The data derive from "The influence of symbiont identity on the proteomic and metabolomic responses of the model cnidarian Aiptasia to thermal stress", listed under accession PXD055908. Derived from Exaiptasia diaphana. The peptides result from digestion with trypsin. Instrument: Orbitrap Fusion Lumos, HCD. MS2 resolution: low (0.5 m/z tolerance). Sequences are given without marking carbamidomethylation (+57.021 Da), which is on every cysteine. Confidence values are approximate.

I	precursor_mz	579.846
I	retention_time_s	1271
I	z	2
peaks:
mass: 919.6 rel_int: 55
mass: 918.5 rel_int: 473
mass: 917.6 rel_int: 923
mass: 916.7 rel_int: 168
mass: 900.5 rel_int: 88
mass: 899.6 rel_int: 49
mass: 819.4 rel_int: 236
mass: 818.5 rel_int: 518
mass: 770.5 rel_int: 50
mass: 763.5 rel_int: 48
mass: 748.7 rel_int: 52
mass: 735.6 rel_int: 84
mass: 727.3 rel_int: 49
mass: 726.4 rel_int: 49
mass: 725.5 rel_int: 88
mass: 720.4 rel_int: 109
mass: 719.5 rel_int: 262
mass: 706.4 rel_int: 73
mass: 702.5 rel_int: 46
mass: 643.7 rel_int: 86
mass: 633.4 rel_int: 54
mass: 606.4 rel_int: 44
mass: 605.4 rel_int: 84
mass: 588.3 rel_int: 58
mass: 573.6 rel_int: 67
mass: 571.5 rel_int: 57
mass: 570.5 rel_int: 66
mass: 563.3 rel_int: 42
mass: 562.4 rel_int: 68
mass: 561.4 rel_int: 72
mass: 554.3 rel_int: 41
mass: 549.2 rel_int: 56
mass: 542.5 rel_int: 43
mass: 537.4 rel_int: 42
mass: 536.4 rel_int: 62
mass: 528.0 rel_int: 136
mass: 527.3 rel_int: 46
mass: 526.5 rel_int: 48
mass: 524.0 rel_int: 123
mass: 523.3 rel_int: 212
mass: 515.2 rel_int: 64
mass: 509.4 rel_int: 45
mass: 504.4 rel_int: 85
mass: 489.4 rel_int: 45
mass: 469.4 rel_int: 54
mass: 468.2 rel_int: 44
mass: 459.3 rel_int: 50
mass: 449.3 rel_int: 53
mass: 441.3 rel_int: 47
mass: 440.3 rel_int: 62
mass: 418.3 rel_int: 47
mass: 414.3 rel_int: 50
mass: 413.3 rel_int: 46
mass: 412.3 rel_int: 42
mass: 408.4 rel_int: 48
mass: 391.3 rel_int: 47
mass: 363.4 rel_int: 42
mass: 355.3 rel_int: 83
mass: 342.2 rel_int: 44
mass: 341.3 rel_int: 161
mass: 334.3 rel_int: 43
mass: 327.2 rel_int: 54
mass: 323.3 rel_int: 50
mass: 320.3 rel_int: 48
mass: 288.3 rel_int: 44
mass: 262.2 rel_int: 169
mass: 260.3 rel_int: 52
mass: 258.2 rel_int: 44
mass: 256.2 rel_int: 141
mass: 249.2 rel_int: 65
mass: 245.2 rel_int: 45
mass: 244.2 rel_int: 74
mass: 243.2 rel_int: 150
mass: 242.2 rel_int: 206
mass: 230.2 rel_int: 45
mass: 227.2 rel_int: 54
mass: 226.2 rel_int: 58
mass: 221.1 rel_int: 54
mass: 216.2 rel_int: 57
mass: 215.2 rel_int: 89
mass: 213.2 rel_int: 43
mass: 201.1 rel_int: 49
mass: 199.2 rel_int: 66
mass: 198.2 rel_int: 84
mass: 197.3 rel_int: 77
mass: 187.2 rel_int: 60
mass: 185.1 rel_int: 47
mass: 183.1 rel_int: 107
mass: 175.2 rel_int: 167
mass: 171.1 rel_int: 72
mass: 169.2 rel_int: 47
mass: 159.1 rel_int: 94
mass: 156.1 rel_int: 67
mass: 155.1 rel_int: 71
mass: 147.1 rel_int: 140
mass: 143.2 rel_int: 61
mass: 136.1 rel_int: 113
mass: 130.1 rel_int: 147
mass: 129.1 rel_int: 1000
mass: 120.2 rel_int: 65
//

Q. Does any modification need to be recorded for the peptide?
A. Modifications to report: none.

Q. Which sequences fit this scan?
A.
#1 IKVVNTLESR (99%)

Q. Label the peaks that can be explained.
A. y1 (175.2), b2 (242.2), y2 (262.2), b3-H2O (323.3), b3 (341.3), y3 (391.3), b4 (440.3), y4 (504.4), y9^2 (523.3), b5-H2O (536.4), b5 (554.3), y5-NH3 (588.3), y5 (605.4), y5+i (606.4), y6 (719.5), y6+i (720.4), y7 (818.5), y7+i (819.4), y8-H2O (899.6), y8-NH3 (900.5), y8 (917.6), y8+i (918.5)

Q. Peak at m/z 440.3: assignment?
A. The signal at m/z 440.3 is annotated b4: the first 4 residues (IKVV), charge 1+.

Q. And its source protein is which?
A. Vacuolar ATP synthase subunit E (A0A913WTK4), residues 190 to 199.

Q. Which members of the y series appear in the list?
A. y1, y2, y3, y4, y5, y6, y7, y8 and y9.

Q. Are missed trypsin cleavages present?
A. 1 missed: after K2.